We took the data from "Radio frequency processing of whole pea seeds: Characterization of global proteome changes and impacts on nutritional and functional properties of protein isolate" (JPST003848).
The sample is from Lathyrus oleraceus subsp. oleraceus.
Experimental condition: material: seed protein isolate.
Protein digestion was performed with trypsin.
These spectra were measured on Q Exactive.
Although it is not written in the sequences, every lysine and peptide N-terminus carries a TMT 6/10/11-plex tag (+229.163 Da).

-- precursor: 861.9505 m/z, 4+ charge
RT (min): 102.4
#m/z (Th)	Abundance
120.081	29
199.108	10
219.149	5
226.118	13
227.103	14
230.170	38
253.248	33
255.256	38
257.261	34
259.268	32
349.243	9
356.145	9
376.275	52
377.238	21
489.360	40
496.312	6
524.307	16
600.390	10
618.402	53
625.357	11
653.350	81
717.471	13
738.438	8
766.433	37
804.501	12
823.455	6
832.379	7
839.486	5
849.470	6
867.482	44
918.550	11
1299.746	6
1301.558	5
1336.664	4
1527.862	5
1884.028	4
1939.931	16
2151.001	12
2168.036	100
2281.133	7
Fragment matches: 2168.036 b16, 653.350 b3, 618.402 y3, 376.275 y1, 867.482 b5, 489.360 y2, 230.170 cleaved tag, 766.433 b4, 120.081 immonium F, 377.238 b1, 524.307 b2, 1939.931 b14, 227.103 internal PE, 226.118 internal PQ, 717.471 y4, 2151.001 b16-NH3, 804.501 y5, 625.357 a3, 918.550 y6, 600.390 y3-H2O, 199.108 internal TP, 349.243 a1, 356.145 internal PEE, 738.438 a4, 2281.133 b17, 849.470 b5-H2O, 496.312 a2, 839.486 a5, 1336.664 b9, 1884.028 y14
Ranking:
#1 FFEITPEENPQLQDLDIFVNSVEIK and a sodium ion in place of a proton (+21.982 Da), position not fixed by the fragments [0.90]
Protein's organism: Pisum sativum